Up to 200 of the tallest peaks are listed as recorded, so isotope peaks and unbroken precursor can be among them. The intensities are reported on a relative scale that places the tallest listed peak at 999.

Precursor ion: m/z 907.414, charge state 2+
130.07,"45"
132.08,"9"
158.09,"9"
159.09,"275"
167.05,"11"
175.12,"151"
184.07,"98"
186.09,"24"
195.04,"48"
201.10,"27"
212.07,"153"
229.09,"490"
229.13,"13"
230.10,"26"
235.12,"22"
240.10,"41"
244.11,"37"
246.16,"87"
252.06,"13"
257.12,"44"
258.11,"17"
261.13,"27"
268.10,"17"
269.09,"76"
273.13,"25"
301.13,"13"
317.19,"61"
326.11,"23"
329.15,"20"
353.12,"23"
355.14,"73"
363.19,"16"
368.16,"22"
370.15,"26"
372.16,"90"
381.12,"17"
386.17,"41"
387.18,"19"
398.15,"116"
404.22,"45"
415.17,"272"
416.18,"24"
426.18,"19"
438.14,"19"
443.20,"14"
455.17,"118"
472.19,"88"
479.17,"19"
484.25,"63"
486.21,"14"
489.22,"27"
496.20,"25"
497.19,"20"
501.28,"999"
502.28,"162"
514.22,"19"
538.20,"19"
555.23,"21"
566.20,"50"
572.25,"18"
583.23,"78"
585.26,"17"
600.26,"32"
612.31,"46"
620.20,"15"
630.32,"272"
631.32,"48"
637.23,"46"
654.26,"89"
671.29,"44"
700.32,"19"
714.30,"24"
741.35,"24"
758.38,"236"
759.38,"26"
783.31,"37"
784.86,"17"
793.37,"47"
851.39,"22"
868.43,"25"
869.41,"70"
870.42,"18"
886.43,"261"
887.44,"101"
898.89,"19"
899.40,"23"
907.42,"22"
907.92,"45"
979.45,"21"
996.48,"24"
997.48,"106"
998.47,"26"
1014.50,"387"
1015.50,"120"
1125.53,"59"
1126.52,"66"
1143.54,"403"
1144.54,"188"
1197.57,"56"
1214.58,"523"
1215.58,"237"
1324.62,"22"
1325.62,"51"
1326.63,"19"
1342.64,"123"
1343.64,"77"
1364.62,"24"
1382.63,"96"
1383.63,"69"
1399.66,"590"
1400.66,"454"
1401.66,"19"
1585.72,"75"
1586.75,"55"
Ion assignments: 175.12 -> y1 +R | 246.16 -> y2 +A | 317.19 -> y3 +A | 404.22 -> y4 +S | 501.28 -> y5 +P | 630.32 -> y6 +E | 758.38 -> y7 +Q | 886.43 -> y8 +Q | 1014.50 -> y9 +Q | 1143.54 -> y10 +E | 1214.58 -> y11 +A | 1342.64 -> y12 +Q | 1399.66 -> y13 +G | 1585.72 -> y14 +W | 793.37 -> y14++ | 229.09 -> b2 +NN | 415.17 -> b3 +W | 472.19 -> b4 +G | 671.29 -> b6 +QA | 158.09 -> y1-NH3 | 229.13 -> y2-NH3 | 484.25 -> y5-NH3 | 612.31 -> y6-H2O | 741.35 -> y7-NH3 | 868.43 -> y8-H2O | 869.41 -> y8-NH3 | 996.48 -> y9-H2O | 1125.53 -> y10-H2O | 1126.52 -> y10-NH3 | 1324.62 -> y12-H2O | 1325.62 -> y12-NH3 | 1382.63 -> y13-NH3 | 784.86 -> y14-NH3++ | 212.07 -> b2-NH3 | 398.15 -> b3-NH3 | 455.17 -> b4-NH3 | 583.23 -> b5-NH3 | 654.26 -> b6-NH3 | 783.31 -> b7-NH3 | 201.10 -> a2 | 898.89 -> parent-NH3++ | 186.09 -> internal GQ | 240.10 -> internal EQ-H2O | 244.11 -> internal WG | 257.12 -> internal QQ | 258.11 -> internal EQ | 273.13 -> internal NW-CO | 301.13 -> internal NW | 329.15 -> internal QAE | 368.16 -> internal EQQ-H2O | 372.16 -> internal WGQ | 386.17 -> internal EQQ | 443.20 -> internal WGQA | 486.21 -> internal NWGQ | 514.22 -> internal EQQQ | 159.09 -> imm. W | 230.10 -> b2 13C | 387.18 -> internal EQQ 13C | 416.18 -> b3 13C | 502.28 -> y5 13C | 631.32 -> y6 13C | 759.38 -> y7 13C | 870.42 -> y8-NH3 13C | 887.44 -> y8 13C | 899.40 -> parent-NH3++ 13C | 1015.50 -> y9 13C | 1144.54 -> y10 13C | 1215.58 -> y11 13C | 1343.64 -> y12 13C | 1383.63 -> y13-NH3 13C | 1400.66 -> y13 13C | 1401.66 -> y13 13C2
Proposed peptide: NNWGQAEQQQEPSAAR
Posterior probability: 0.99
Modifications: none | Elemental formula: C74H112N26O28 | Share of listed intensity explained: 87% | Neutral mass: 1812.813 Da | Residues the ladder does not order: none

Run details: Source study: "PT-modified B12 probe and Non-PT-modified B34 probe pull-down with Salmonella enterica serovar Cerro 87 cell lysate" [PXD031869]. Sample from Salmonella enterica subsp. enterica serovar Cerro. Pull-down of proteins from Salmonella enterica serovar Cerro 87 lysate using biotinylated DNA probes with or without phosphorothioate (PT) modification. The design compares proteins bound to the PT-modified probe (B12) with those bound to the non-PT probe (B34), which has the same sequence. Conditions of this sample: strain: Cerro 87; material: cell lysate pull-down; medium: LB; treatment: PT-modified DNA probe B12 pull-down. Digest: trypsin. Which instrument? Q Exactive.